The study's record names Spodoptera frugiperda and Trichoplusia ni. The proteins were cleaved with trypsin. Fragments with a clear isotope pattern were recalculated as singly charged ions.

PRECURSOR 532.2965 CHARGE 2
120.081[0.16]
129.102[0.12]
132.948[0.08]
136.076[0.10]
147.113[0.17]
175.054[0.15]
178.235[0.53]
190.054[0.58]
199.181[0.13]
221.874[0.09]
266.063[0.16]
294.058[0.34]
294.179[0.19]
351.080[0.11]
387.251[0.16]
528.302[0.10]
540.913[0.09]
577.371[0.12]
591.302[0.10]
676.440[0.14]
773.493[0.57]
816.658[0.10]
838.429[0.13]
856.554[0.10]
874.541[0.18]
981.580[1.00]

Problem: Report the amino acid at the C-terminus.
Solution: It is lysine (K).

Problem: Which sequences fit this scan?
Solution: [Acetyl]-M[Oxidation]TPVGLLFK (very high)

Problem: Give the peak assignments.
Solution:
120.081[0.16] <imm(F)>
129.102[0.12] <y1-H2O>
132.948[0.08] <?>
136.076[0.10] <?>
147.113[0.17] <y1>
175.054[0.15] <?>
178.235[0.53] <?>
190.054[0.58] <b1>
199.181[0.13] <?>
221.874[0.09] <?>
266.063[0.16] <?>
294.058[0.34] <?>
294.179[0.19] <y2>
351.080[0.11] <?>
387.251[0.16] <y7²⁺>
528.302[0.10] <?>
540.913[0.09] <?>
577.371[0.12] <y5>
591.302[0.10] <?>
676.440[0.14] <y6>
773.493[0.57] <y7>
816.658[0.10] <?>
838.429[0.13] <?>
856.554[0.10] <?>
874.541[0.18] <y8>
981.580[1.00] <?>

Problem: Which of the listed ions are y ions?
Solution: y1, y2, y5, y6, y7 and y8.